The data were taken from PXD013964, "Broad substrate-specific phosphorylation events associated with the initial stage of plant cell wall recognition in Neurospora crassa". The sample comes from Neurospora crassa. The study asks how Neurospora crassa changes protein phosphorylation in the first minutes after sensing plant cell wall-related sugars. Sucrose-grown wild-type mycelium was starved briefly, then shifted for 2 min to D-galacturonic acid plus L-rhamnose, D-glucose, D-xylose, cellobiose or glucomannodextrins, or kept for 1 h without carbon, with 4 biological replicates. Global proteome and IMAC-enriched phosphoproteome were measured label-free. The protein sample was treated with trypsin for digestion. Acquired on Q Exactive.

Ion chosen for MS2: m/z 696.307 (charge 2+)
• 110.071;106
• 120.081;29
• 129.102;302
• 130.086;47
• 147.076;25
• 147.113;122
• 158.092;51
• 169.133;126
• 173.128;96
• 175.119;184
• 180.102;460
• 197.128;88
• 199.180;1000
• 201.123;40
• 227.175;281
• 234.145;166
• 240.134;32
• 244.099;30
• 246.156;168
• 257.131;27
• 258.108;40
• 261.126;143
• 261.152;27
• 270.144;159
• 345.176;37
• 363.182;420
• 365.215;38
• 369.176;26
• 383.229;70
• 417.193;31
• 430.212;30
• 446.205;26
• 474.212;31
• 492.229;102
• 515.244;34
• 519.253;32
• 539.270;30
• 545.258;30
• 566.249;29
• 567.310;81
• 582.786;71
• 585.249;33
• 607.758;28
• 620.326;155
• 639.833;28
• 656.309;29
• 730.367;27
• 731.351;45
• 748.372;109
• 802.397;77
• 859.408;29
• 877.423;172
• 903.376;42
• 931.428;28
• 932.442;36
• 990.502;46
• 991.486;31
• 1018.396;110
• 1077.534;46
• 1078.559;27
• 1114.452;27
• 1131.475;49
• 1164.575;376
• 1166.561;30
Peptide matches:
  LM[Oxidation]IDC[Carbamidomethyl]SHGNSNK (good, 90%)
Elemental formula: C54H90N18O21S2
Theoretical neutral mass: 1390.5969 Da
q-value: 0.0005
Protein: Phospho-2-dehydro-3-deoxyheptonate aldolase (aro-7, Q7SCQ0)
Protein positions: 278-289
Protein's organism: Neurospora crassa
Neutral mass: 1390.599 Da
Annotation: imm. H at 110.071 | y1-H2O at 129.102 | y1-NH3 at 130.086 | y1 at 147.113 | b2-CH4SO at 197.128 | b2 at 261.126 | y2 at 261.152 | y5 at 519.253 | y10++ at 566.249 | y6 at 656.309 | y8 at 903.376 | y9 at 1018.396 | y10-NH3 at 1114.452 | b10 at 1131.475